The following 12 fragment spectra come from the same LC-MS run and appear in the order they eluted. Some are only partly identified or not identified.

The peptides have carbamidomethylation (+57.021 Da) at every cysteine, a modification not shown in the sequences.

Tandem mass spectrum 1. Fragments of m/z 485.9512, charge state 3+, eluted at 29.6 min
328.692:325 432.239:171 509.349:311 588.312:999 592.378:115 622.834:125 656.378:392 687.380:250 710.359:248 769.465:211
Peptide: KPAVIM[+15.9949]IVGVNGGGK
Confidence: 90%
Peak labels:
328.692	b6++
509.349	b5
588.312	y7
656.378	b6
687.380	y8
769.465	b7

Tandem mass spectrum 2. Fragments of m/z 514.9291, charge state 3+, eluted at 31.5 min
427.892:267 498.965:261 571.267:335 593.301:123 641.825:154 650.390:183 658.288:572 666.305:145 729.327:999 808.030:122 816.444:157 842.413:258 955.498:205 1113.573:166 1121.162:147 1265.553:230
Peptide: FNPAGTLIASGSHDR
Confidence: 90%
Peak labels:
427.892	y13+++
571.267	y5
658.288	y6
729.327	y7
842.413	y8
955.498	y9
1113.573	y11

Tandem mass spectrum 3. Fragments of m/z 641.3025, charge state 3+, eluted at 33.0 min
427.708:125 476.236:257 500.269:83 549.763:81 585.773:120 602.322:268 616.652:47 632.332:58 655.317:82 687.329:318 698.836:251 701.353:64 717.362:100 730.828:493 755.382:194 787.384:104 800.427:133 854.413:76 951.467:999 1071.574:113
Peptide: GGAYLSGFAM[+15.9949]PHDGAGEIR
Confidence: 90%
Peak labels:
427.708	y8++
476.236	y9++
549.763	y10++
602.322	y6
655.317	y13-CH4SO++
687.329	y13++
698.836	y14-CH4SO++
717.362	y7
730.828	y14++
755.382	y15-CH4SO++
787.384	y15++
854.413	y8
951.467	y9

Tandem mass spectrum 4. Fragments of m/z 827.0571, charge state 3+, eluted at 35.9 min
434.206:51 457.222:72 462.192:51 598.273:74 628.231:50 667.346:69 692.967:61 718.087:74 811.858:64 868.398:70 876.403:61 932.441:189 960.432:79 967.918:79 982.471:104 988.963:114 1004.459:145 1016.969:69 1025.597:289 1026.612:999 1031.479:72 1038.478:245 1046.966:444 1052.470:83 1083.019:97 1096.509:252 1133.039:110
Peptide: no confident match

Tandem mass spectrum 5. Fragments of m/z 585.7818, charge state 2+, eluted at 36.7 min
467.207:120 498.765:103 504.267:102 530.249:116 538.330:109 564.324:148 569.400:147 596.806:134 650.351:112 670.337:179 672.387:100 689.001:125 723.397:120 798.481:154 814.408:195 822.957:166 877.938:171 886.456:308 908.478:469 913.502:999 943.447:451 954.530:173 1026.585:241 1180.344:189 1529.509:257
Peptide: unidentified

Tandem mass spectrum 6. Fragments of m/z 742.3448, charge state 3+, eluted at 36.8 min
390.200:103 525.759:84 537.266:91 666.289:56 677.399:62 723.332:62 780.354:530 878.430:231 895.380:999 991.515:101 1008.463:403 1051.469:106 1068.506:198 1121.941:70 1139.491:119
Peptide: GLASGLNGQNSSMIDGGEFDGAK
Confidence: 90%
Peak labels:
390.200	y4
537.266	y5
723.332	y7
780.354	y8
895.380	y9
1008.463	y10
1068.506	b12-H2O

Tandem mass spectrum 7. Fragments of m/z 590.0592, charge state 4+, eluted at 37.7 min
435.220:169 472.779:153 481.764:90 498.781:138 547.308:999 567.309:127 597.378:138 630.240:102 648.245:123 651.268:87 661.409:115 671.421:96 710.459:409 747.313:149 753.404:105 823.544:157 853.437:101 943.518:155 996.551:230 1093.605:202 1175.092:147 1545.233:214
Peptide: TSDDTGAVVVFTAPPGFKPPEPK
Confidence: 60%
Peak labels:
498.781	y9++
547.308	y10++
567.309	y5
630.240	b7-H2O
648.245	b7
747.313	b8
996.551	y9
1093.605	y10

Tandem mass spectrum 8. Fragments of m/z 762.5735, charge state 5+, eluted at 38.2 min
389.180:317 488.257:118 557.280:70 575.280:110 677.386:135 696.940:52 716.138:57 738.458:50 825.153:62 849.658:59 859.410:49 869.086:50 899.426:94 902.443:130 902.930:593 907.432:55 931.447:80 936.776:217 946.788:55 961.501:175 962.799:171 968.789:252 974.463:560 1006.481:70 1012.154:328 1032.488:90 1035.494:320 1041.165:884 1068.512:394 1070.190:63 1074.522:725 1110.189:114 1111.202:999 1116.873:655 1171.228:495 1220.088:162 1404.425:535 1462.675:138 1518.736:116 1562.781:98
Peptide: unknown

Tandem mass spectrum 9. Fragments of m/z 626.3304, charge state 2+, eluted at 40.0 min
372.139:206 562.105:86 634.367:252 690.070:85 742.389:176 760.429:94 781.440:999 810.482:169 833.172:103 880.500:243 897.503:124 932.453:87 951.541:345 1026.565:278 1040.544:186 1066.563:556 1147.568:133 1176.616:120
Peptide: NADAVFAFQLR
Confidence: 99%
Peak labels:
634.367	y5
781.440	y6
880.500	y7
951.541	y8
1066.563	y9

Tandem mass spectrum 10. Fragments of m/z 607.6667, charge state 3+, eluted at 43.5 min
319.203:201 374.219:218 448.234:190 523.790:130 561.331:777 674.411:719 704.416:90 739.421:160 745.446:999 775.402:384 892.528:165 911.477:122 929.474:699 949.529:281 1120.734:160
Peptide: LPYLSSGGPGFALLETAK
Confidence: 90%
Peak labels:
319.203	y3
448.234	y4
523.790	y10++
561.331	y5
674.411	y6
745.446	y7
775.402	b8
892.528	y8
911.477	b10-H2O
929.474	b10
949.529	y9

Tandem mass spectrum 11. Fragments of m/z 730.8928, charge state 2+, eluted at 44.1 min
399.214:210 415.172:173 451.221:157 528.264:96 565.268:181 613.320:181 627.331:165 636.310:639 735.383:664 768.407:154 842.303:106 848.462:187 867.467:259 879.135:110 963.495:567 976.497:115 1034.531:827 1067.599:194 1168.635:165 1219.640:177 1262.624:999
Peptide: LQGQVSSGASSIAQK
Confidence: 40%
Peak labels:
613.320	b6
848.462	y9
1034.531	y11
1219.640	y13

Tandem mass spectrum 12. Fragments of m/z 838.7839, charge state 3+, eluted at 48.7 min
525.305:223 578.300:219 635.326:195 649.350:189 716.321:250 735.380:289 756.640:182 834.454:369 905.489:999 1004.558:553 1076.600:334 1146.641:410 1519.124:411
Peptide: GLPLGSGLGSSAASAAAAAVAVNEIFGR
Confidence: 60%
Peak labels:
525.305	b6
735.380	y6
834.454	y7
905.489	y8
1004.558	y9
1146.641	y11

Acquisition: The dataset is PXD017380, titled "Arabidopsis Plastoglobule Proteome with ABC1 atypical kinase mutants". organism=Arabidopsis thaliana. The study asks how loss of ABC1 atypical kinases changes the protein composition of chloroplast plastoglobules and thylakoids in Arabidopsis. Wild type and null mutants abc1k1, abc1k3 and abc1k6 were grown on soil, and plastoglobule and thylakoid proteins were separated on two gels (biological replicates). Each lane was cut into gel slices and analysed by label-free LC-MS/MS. The sample: strain: Col-0; time: 2.5 weeks growth; medium: soil, 16 hour photoperiod. Proteolytic enzyme: trypsin. The peptides were measured on Q Exactive.